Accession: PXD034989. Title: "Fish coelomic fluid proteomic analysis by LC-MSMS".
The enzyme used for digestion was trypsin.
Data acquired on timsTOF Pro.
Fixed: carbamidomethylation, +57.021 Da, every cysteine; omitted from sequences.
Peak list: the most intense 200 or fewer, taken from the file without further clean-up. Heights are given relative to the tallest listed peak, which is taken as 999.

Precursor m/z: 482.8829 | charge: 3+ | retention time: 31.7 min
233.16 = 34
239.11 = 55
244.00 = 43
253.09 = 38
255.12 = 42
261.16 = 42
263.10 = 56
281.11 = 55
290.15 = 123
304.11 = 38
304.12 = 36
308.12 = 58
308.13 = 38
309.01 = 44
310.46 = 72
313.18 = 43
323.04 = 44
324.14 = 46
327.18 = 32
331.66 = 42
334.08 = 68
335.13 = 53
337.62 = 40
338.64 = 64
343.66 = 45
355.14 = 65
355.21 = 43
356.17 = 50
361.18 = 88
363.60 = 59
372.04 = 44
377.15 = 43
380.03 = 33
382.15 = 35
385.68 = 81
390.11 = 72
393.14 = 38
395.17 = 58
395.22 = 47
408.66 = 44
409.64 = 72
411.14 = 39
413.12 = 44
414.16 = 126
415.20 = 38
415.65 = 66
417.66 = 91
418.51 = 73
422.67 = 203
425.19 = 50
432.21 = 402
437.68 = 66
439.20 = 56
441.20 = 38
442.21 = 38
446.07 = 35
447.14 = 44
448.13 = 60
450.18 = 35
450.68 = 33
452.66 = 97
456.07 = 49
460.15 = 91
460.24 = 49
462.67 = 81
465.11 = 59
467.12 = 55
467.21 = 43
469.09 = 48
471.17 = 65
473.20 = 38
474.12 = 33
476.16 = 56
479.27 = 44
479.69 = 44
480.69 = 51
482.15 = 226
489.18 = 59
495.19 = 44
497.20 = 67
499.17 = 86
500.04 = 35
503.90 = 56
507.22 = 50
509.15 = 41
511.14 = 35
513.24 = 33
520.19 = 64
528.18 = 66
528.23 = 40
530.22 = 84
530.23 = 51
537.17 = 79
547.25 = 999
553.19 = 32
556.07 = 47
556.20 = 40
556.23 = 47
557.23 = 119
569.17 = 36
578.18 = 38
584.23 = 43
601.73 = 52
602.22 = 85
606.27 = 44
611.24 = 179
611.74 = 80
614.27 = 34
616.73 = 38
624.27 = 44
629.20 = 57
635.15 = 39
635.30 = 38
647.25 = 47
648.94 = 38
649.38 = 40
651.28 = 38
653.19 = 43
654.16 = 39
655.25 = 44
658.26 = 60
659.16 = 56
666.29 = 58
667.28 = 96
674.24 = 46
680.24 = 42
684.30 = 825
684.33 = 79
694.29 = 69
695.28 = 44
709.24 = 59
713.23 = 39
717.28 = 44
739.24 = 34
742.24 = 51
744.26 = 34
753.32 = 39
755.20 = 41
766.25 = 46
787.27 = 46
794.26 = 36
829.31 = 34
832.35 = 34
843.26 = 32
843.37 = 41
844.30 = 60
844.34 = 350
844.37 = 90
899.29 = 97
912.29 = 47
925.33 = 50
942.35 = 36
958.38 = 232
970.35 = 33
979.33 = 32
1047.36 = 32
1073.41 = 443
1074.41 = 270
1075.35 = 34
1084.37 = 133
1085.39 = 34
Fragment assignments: 290.15 [y2]; 361.18 [y3]; 432.21 [y4]; 547.25 [y5]; 684.30 [y6]; 844.34 [y7]; 422.67 [y7²⁺]; 958.38 [y8]; 479.69 [y8²⁺]; 1073.41 [y9]; 667.28 [y11²⁺]; 415.20 [y4-NH3]; 530.22 [y5-NH3]; 666.29 [y6-H2O]; 414.16 [y7-NH3²⁺]; 601.73 [y10-H2O²⁺]; 602.22 [y10-NH3²⁺]; 253.09 [HD internal]; 261.16 [LF internal]; 263.10 [FD internal]; 377.15 [FDN internal]; 390.11 [DNC internal]; 395.17 [HDAA internal]; 413.12 [CHD internal]; 1074.41 [y9 M+1]
Peptide call: LLFDNCHDAADR (0.99)
Mods: only the fixed ones
Elemental formula: C60H91N19O21S
Explained intensity: 41%
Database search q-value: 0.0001
Precursor neutral mass: 1445.627 Da
Order taken from the database: L2-F3, D11-R12